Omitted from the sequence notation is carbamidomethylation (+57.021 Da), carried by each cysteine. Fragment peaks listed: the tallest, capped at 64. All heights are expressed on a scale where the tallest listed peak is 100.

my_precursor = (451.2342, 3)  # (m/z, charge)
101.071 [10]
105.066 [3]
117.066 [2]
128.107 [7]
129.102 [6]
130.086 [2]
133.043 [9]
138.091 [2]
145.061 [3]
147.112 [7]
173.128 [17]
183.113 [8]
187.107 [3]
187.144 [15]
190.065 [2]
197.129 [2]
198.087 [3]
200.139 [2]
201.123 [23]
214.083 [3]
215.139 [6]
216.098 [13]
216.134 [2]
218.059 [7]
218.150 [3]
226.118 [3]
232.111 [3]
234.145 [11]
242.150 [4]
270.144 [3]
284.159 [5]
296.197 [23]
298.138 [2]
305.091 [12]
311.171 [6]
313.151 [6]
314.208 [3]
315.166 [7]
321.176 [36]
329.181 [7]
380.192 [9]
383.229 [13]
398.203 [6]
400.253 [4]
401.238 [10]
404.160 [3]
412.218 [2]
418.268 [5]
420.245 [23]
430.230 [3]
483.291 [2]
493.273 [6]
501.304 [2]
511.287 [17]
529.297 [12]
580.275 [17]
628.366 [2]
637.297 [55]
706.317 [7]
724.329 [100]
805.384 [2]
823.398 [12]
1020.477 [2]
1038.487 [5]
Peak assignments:
y1 +K: 147.112
y2 +S: 234.145
y3 +S: 321.176
y4 +V: 420.245
y5 +C: 580.275
y6 +G: 637.297
y7 +S: 724.329
y8 +V: 823.398
y10 +SQ: 1038.487
b2 +VT: 201.123
b3 +I: 314.208
b4 +S: 401.238
b5 +Q: 529.297
b6 +V: 628.366
y1-18: 129.102
y1-17: 130.086
y2-18: 216.134
y7-18: 706.317
y8-18: 805.384
y10-18: 1020.477
b2-18: 183.113
b3-18: 296.197
b4-18: 383.229
b5-18: 511.287
a2: 173.128
a5: 501.304
int. SG-28: 117.066
int. SG: 145.061
int. VS: 187.107
int. TI-28: 187.144
int. GC-28: 190.065
int. TI-18: 197.129
int. SQ-18: 198.087
int. TI: 215.139
int. SQ: 216.098
int. GC: 218.059
int. SGC: 305.091
int. ISQ-18: 311.171
int. SQV: 315.166
int. ISQ: 329.181
int. VSGC: 404.160
int. TISQ: 430.230
imm(Q): 101.071
imm(C(cam)): 133.043
Interpretation: VTISQVSGCVSSK
ID confidence: firm, 99%
PTMs: only the fixed ones
Chemical formula: C55H98N16O21S
Monoisotopic mass: 1350.6813 Da
Mass error: -0.4 ppm
Explained intensity: 86%
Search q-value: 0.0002
Protein: SprC (sprC, A1E5U3)
Protein's organism: Flavobacterium johnsoniae
Neutral mass: 1350.681 Da
Order taken from the database: V1-T2

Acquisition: The sample derives from Flavobacterium johnsoniae. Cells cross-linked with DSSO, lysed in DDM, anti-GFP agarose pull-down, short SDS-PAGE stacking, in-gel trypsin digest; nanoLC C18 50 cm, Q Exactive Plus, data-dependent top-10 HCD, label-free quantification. Sample details: strain: CJ1827 (streptomycin-resistant derivative of ATCC 17061); material: cell lysate; medium: Casitone Yeast Extract (CYE); extract: anti-GFP co-immunoprecipitation after DSSO cross-linking. Digestion enzyme: trypsin. Note that the instrument was Q Exactive Plus. Multiply charged fragments may be listed at their singly charged m/z, since the data were charge-deconvoluted.